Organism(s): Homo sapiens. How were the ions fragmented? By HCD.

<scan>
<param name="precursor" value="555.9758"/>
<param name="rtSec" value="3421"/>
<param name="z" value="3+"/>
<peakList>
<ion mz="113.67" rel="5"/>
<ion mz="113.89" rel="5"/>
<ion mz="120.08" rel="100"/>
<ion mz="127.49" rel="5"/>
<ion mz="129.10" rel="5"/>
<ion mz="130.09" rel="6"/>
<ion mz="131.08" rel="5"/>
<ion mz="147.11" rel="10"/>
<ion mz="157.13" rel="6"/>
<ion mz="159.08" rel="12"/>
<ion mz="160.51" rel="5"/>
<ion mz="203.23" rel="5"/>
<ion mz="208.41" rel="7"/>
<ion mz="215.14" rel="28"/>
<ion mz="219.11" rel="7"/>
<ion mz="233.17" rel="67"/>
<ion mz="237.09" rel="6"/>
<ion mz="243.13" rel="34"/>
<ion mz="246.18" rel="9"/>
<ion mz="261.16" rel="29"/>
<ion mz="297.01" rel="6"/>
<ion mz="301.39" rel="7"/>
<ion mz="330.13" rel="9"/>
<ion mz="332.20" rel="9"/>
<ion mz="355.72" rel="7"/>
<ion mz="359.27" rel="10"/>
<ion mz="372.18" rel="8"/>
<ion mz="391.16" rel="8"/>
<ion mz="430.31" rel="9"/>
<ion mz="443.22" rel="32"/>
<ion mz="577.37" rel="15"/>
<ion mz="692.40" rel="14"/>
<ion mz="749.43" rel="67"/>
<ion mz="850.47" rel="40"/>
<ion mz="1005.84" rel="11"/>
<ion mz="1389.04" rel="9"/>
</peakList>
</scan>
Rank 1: FILEEAITGDFALVK - confident
Formula: C79H124N16O23; Precursor mass error: +1.8 ppm; Bond coverage: 9 of 14; Protein match: Succinyl-CoA:3-ketoacid coenzyme A transferase 1, mitochondrial (OXCT1, P55809); Position in protein: 197-211; Organism: Homo sapiens; Neutral mass: 1664.906 Da; Residues whose order the peaks leave open: F1-I2, L3-I7
Assigned peaks:
immonium F: 120.08
y1-H2O+: 129.10
y1-NH3+: 130.09
internal TG-CO: 131.08
y1+: 147.11
internal TG: 159.08
internal IT: 215.14
internal FA: 219.11
a2+: 233.17
internal LE: 243.13
y2+: 246.18
b2+: 261.16
internal EEA: 330.13
internal FAL: 332.20
y3+: 359.27
internal LEE: 372.18
internal GDFA: 391.16
y4+: 430.31
y5+: 577.37
y6+: 692.40
y7+: 749.43
y8+: 850.47